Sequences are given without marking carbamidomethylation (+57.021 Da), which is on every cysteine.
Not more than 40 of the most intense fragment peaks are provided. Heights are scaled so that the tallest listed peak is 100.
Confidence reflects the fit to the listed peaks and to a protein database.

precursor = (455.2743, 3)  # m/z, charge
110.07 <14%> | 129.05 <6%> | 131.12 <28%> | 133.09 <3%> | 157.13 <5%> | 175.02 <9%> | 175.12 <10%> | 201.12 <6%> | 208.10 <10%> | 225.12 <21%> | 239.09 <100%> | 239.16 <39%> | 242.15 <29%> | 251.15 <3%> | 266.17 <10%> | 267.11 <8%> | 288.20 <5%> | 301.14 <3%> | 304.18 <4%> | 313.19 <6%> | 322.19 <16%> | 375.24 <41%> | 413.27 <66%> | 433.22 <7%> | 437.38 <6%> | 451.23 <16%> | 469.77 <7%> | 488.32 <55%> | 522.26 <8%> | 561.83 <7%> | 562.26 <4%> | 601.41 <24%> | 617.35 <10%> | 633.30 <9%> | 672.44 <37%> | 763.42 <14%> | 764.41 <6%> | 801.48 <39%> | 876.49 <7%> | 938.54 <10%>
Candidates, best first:
- LQALHEAILSIR, probability 0.99
Matched intensity: 54%
Bond coverage: 10 of 11
Neutral mass: 1362.801 Da
Stretches of unproven order: L1-Q2
Identified fragments:
mz,ion
110.07,immonium H
175.12,y1
201.12,int(LS)
225.12,b2-NH3
242.15,b2
251.15,int(LH)
267.11,int(HE)
288.20,y2
313.19,b3
322.19,int(ALH)
375.24,y3
451.23,int(ALHE)
469.77,y8^2+
488.32,y4
561.83,y10^2+
601.41,y5
617.35,y11-NH3^2+
672.44,y6
763.42,b7
801.48,y7
876.49,b8
938.54,y8

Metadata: Organism of origin: Homo sapiens. For digestion, trypsin was used. Frag. method: HCD.